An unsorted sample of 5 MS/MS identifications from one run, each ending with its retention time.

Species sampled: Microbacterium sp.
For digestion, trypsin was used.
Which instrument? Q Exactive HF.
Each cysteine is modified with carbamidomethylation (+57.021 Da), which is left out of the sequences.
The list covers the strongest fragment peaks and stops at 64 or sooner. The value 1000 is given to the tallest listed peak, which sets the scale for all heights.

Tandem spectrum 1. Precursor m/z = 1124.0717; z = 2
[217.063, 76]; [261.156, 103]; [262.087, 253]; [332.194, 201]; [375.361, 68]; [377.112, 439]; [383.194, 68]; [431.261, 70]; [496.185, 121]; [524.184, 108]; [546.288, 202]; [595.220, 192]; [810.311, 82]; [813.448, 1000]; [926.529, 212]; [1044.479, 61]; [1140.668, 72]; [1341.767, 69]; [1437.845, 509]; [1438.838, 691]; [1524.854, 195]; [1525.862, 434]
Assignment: M[+15.9949]NDFAQSPSLTLLPAVDVAGGK
Posterior probability: 99%
Peak annotations: y3 (261.156), b2 (262.087), y4 (332.194), b3 (377.112), PAVD internal (383.194), y5 (431.261), a4 (496.185), b4 (524.184), y6 (546.288), b5 (595.220), b7 (810.311), y9 (813.448), y10 (926.529), y12 (1140.668), y15 (1437.845), y15 iso1 (1438.838), y16 (1524.854)
RT (min): 94.4

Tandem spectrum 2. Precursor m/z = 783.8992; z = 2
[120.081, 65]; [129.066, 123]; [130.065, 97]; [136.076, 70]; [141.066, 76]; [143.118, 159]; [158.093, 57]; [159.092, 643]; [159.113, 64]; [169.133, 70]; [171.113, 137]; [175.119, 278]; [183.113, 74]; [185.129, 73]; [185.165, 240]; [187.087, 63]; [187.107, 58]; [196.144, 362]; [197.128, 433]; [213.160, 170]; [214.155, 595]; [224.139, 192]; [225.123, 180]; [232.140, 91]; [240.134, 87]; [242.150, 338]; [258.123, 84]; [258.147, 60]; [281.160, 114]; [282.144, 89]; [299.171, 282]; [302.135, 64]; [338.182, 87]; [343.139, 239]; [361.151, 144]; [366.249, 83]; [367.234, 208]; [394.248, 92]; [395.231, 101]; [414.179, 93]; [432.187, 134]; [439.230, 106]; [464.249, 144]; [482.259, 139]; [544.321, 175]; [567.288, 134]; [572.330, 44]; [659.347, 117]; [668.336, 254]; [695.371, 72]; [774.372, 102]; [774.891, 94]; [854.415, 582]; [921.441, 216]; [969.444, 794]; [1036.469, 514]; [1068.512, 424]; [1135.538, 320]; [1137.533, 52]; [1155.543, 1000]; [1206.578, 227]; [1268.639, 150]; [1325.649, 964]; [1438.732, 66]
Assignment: QLGLSVDWTQTYR
Posterior probability: 99%
Peak annotations: imm(Y) (136.076), LG-28 internal (143.118), y1-17 (158.093), imm(W) (159.092), SV-28 internal (159.113), LG internal (171.113), y1 (175.119), SV internal (187.107), a2 (214.155), b2-18 (224.139), b2-17 (225.123), GLS-18 internal (240.134), b2 (242.150), GLS internal (258.147), b3-18 (281.160), b3-17 (282.144), b3 (299.171), SVD internal (302.135), y2 (338.182), b4-18 (394.248), b4-17 (395.231), y3 (439.230), b5-17 (482.259), y4 (567.288), y5 (668.336), b7-18 (695.371), p-18(2+) (774.891), y6 (854.415), y7 (969.444), y8 (1068.512), y9-18 (1137.533), y9 (1155.543), y11 (1325.649), y12 (1438.732)
RT (min): 80.7

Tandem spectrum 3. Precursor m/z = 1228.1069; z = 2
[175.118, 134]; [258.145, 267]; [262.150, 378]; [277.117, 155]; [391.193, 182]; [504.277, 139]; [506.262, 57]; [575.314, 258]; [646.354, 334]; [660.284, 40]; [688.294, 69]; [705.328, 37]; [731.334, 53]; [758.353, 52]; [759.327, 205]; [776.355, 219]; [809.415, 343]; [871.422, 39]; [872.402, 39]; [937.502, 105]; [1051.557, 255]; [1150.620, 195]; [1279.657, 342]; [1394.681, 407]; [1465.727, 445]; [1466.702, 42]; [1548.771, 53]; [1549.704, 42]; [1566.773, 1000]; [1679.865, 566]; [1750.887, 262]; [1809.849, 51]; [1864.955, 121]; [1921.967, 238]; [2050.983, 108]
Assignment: SGIFEGNALTADEVNKYAALESR
Posterior probability: 99%
Peak annotations: y1 (175.118), b3 (258.145), y2 (262.150), FE internal (277.117), y3 (391.193), y4 (504.277), y5 (575.314), y6 (646.354), b7-17 (688.294), b7 (705.328), b8-18 (758.353), b8-17 (759.327), b8 (776.355), y7 (809.415), b9-18 (871.422), b9-17 (872.402), y8 (937.502), y9 (1051.557), y10 (1150.620), y11 (1279.657), y12 (1394.681), y13 (1465.727), y14-18 (1548.771), y14 (1566.773), y15 (1679.865), y16 (1750.887), b17 (1809.849), y17 (1864.955), y18 (1921.967), y19 (2050.983)
RT (min): 78.1

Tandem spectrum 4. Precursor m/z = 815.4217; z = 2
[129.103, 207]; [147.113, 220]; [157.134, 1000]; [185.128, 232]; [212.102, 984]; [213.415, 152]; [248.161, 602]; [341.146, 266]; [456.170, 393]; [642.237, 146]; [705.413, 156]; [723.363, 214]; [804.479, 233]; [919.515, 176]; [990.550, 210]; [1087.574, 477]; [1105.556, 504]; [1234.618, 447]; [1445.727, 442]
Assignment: ALPNEDADVSKEITK
Posterior probability: 99%
Peak annotations: y1-18 (129.103), y1 (147.113), a2 (157.134), b2 (185.128), PN internal (212.102), y2 (248.161), PNE internal (341.146), PNED internal (456.170), PNEDAD internal (642.237), y6 (705.413), y13(2+) (723.363), y7 (804.479), y8 (919.515), y9 (990.550), y10-18 (1087.574), y10 (1105.556), y11 (1234.618), y13 (1445.727)
RT (min): 33.7

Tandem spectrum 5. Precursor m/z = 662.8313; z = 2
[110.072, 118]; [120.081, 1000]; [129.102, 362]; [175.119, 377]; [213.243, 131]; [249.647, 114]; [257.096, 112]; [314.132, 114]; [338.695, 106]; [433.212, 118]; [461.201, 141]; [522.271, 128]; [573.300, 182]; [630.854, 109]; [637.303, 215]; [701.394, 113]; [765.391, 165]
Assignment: [-17.0265]-QTTFVKDVM[+15.9949]TR
Posterior probability: 99%
Peak annotations: imm(F) (120.081), y1 (175.119), b3 (314.132), b4 (461.201), y4 (522.271), y5-64 (573.300), y5 (637.303), y6-64 (701.394), y6 (765.391)
RT (min): 43.6